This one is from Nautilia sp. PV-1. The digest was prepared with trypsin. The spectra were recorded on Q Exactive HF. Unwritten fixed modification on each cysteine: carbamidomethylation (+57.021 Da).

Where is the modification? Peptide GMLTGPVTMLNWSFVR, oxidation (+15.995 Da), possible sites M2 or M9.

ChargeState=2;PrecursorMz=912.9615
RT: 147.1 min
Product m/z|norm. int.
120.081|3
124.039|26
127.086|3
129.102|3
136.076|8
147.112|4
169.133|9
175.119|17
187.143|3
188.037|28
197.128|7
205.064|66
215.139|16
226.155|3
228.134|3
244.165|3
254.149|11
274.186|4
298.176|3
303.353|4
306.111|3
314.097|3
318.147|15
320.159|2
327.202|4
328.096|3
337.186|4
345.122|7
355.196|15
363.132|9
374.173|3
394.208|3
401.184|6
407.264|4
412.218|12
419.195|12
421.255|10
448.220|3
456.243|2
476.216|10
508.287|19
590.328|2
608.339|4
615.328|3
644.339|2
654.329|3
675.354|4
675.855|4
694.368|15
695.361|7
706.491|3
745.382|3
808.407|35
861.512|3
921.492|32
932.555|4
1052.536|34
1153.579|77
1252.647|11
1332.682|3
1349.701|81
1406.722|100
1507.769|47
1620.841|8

The modification is placed on M2, which gives GM[Oxidation]LTGPVTMLNWSFVR. Take y9+ at 1153.579, y11+ at 1349.701 and y12+ at 1406.722: this evidence fits M2 and not M9.

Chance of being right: 0.99
Explained peaks:
120.08  imm F
169.13  internal PV-CO
175.12  y1+
187.14  internal LT-CO
197.13  internal PV
205.06  b2+
215.14  internal LT
228.13  internal LN
254.15  b3-CH4SO+
274.19  y2+
298.18  internal PVT
318.15  b3+
355.20  b4-CH4SO+
401.18  b4-H2O+
412.22  b5-CH4SO+
419.20  b4+
421.26  y3+
448.22  a5+
476.22  b5+
508.29  y4+
608.34  b7-CH4SO+
654.33  b7-H2O+
675.35  y11++
675.86  y11++ iso1
694.37  y5+
745.38  y13-H2O++
808.41  y6+
921.49  y7+
1052.54  y8+
1153.58  y9+
1252.65  y10+
1332.68  y11-NH3+
1349.70  y11+
1406.72  y12+
1507.77  y13+
1620.84  y14+